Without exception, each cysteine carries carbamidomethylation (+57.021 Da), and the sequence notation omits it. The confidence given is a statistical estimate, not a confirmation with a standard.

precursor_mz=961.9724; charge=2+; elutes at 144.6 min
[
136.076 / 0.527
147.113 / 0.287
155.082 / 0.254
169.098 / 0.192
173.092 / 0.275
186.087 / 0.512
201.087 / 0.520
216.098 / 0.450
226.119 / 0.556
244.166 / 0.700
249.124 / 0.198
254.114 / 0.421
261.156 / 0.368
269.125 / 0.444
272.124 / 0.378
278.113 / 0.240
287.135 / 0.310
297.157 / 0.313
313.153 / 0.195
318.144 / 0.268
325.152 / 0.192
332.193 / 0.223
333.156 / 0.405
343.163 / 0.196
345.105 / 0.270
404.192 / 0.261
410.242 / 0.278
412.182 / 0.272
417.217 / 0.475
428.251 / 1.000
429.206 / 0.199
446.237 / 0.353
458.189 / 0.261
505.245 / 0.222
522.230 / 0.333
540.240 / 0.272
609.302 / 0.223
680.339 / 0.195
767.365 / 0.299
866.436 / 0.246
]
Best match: EAAANTAFN[-17.0265]AIVSAYNANK (confidence 0.65); else other (confidence 0.35)
Precursor neutral mass: 1921.930 Da
Marked peaks: immonium Y (136.076), y1 (147.113), a2 (173.092), b2 (201.087), b3-H2O (254.114), y2 (261.156), int(ANT-H2O) (269.125), b3 (272.124), int(ANT) (287.135), b4-H2O (325.152), y3 (332.193), b4 (343.163), y4-NH3 (429.206), y4 (446.237), b6-H2O (540.240), y5 (609.302), y6 (680.339), y7 (767.365), y8 (866.436)

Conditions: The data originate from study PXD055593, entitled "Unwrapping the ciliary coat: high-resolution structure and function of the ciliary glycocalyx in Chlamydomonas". Sampled organism(s): Chlamydomonas reinhardtii. Enzymatic digestion was performed using trypsin. Instrument: Q Exactive HF (fragmentation by HCD).